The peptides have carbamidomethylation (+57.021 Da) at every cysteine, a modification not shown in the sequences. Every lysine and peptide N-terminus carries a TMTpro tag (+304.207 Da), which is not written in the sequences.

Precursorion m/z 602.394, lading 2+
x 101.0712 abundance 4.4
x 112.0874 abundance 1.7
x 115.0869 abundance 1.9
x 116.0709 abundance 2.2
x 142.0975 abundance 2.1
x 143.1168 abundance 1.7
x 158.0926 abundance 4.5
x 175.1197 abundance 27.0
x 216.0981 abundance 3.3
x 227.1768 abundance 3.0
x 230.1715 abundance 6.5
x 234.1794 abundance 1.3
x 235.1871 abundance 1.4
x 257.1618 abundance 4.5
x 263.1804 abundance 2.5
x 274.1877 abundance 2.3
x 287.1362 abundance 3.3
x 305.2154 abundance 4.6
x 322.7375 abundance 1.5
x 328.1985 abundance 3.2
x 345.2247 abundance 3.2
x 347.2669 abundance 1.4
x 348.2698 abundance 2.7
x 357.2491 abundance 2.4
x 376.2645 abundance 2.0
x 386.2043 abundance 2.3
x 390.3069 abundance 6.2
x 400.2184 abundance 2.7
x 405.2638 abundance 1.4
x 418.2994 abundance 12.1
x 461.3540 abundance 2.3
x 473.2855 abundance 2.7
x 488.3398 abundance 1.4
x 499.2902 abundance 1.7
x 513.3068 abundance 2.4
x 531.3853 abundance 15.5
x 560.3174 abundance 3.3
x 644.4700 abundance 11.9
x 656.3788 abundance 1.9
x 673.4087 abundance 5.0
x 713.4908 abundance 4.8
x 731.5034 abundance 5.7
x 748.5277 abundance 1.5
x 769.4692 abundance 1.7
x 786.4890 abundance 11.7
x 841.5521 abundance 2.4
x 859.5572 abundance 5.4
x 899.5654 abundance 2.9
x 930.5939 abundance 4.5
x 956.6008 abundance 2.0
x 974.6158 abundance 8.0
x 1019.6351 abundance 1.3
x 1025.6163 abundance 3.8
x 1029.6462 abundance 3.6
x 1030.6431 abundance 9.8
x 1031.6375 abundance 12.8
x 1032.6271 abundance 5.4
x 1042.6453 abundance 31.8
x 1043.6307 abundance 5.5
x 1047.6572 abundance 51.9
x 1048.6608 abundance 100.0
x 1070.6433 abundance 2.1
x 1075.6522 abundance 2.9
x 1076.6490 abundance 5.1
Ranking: {"ILLSQAVR": "50%", "LLISQAVR": "50%"}
The I/L forms fit the peaks equally well.
Fragment annotation (first sequence):
175.1197,y1+
531.3853,b2+
418.2994,b1+
644.4700,b3+
786.4890,y7+
390.3069,a1+
731.5034,b4+
859.5572,b5+
673.4087,y6+
713.4908,b4-H2O+
305.2154,intact tag
158.0926,y1-NH3+
930.5939,b6+
257.1618,y2-NH3+
101.0712,immonium Q
287.1362,SQA internal
560.3174,y5+
328.1985,y3-NH3+
345.2247,y3+
400.2184,LSQA internal
473.2855,y4+
841.5521,b5-H2O+
274.1877,y2+
386.2043,SQAV internal
656.3788,y6-NH3+
112.0874,immonium R-NH3
769.4692,y7-NH3+

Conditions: The origin of the sample is Mus musculus. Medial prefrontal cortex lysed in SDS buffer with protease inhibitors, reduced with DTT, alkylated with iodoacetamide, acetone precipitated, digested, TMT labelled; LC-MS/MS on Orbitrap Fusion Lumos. Recorded for this sample: material: medial prefrontal cortex. The protease here was trypsin. Spectra from Orbitrap Fusion Lumos.